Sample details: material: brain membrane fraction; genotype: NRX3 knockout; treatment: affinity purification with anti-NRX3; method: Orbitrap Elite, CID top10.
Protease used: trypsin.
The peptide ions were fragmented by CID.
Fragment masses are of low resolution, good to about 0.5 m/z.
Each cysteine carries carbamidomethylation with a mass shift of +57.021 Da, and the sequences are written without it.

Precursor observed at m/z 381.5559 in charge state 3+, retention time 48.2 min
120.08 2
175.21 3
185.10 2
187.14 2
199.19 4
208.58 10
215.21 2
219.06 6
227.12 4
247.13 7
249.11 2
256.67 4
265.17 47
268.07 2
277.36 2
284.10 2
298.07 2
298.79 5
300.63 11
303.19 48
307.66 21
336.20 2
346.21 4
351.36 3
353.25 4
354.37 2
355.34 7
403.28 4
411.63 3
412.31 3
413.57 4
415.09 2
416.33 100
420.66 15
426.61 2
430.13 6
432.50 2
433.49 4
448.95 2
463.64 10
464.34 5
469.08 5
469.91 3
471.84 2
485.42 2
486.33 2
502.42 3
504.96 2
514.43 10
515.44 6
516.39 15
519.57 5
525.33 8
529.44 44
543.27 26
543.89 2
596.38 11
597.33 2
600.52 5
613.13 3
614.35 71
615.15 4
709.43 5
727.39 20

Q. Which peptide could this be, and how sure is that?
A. QATELALLQR
Estimated probability: 0.99
Other candidates: nothing close

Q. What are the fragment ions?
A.
175.21: y1
208.58: y3(2+)
265.17: y4(2+)
300.63: y5(2+)
303.19: y2
307.66: b6(2+)
416.33: y3
420.66: b8(2+)
430.13: b4
525.33: b5-18
529.44: y4
543.27: b5
596.38: b6-18
600.52: y5
614.35: b6
709.43: b7-18
727.39: b7